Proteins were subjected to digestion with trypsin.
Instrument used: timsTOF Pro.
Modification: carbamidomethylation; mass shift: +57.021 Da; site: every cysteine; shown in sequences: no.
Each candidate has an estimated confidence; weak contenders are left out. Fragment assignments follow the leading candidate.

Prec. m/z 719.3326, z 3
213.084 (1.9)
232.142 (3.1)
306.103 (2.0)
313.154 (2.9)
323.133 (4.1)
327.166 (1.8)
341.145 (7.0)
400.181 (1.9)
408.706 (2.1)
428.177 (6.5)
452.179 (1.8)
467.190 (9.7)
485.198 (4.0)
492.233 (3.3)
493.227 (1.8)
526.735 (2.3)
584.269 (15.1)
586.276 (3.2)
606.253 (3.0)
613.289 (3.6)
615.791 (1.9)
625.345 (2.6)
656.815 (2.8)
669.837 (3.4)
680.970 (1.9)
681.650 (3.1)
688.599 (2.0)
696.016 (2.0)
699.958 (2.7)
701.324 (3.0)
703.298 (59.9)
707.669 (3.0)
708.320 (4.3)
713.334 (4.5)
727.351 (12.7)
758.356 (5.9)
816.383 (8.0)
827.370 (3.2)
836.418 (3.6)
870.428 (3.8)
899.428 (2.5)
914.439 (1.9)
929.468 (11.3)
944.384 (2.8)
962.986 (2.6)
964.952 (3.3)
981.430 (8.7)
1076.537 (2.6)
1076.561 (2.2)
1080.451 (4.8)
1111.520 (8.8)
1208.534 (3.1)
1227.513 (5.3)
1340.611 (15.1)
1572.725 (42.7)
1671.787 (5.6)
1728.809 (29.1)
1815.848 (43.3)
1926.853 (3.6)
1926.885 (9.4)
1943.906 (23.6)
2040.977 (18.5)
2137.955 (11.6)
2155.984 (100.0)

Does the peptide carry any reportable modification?
No modification to report.

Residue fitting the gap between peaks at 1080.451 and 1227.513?
The residue matching the gap of 147.062 is phenylalanine (F), residue mass 147.068.

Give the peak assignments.
232.14 y2+ | 606.25 y6+ | 703.30 y7+ | 816.38 y8+ | 929.47 y9+ | 1076.54 y10+ | 758.36 y14++ | 1572.73 y15+ | 1671.79 y16+ | 1728.81 y17+ | 1815.85 y18+ | 1943.91 y19+ | 2040.98 y20+ | 213.08 b2+ | 341.15 b3+ | 428.18 b4+ | 485.20 b5+ | 584.27 b6+ | 1080.45 b11+ | 1227.51 b12+ | 1340.61 b13+ | 727.35 b14++ | 400.18 y8-NH3++ | 899.43 y18-H2O++ | 1926.89 y19-NH3+ | 323.13 b3-H2O+ | 467.19 b5-H2O+ | 313.15 a3+ | 713.33 prec-H2O+++ | 2155.98 prec+

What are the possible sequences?
  DPQSGVGGMNHFLLPDSGDGR: 99%

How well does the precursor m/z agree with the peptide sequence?
With a calculated m/z of 719.3324, the error comes to +0.3 ppm.